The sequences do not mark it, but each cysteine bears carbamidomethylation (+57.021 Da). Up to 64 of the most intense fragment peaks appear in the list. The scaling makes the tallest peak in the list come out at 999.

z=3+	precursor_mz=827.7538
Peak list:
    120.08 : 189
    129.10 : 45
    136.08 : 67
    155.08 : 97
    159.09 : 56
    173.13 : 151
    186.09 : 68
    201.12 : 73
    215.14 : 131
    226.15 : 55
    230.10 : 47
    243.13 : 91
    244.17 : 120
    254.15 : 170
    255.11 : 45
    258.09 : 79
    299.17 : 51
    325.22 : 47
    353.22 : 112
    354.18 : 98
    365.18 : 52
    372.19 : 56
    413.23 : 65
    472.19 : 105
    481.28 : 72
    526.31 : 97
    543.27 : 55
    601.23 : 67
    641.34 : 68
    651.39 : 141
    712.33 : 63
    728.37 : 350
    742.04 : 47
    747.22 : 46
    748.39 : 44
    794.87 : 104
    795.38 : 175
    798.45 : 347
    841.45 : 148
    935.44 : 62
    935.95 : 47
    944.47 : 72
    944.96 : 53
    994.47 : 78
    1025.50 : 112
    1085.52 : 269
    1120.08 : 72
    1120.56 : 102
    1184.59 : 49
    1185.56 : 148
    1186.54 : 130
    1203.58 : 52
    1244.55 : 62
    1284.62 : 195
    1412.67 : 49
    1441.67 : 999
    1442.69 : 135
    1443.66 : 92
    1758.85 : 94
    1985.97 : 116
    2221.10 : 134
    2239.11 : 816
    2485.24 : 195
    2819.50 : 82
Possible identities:
* LEPGVVQGLFPCVDELSDIHTR (0.99)
Calculated monoisotopic mass: 2480.2370 Da
Intensity explained: 64%
Cleavages seen: 12 of 21
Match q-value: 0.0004
From protein: Rho guanine nucleotide exchange factor 2 (ARHGEF2, Q92974)
Organism: Homo sapiens
Neutral mass: 2480.240 Da
Cleavage: one end was not made by the enzyme
Assignments: {"y12": 1441.67, "y20": 2239.11, "y6": 728.37, "y9": 1085.52, "F immonium": 120.08, "y13^2+ isotope": 795.38, "int(PGV)": 254.15, "int(LS-CO)": 173.13, "y7": 841.45, "y20-H2O": 2221.10, "a2": 215.14, "y17": 1985.97, "int(PGVV)": 353.22, "int(PCVD)": 472.19, "y13^2+": 794.87, "int(PG)": 155.08, "y4": 526.31, "y15": 1758.85, "b2": 243.13, "int(PC)": 258.09, "int(LS)": 201.12, "y20^2+": 1120.08, "int(PGVVQ)": 481.28, "int(QG)": 186.09, "y5": 641.34, "int(PCVDE)": 601.23, "y3": 413.23, "y12-H2O^2+": 712.33, "y16-NH3^2+": 935.44, "y9^2+": 543.27, "y10": 1184.59, "int(PC-CO)": 230.10}

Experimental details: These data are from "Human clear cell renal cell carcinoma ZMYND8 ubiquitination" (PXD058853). The sample was taken from Homo sapiens. Sample conditions: strain: HEK293T; material: cell lysate immunoprecipitate; genotype: overexpression of tagged ZMYND8, ubiquitin and SPOP. Proteolytic enzyme: trypsin. Instrument used: LTQ Orbitrap Elite. Fragments with a clear isotope pattern were recalculated as singly charged ions.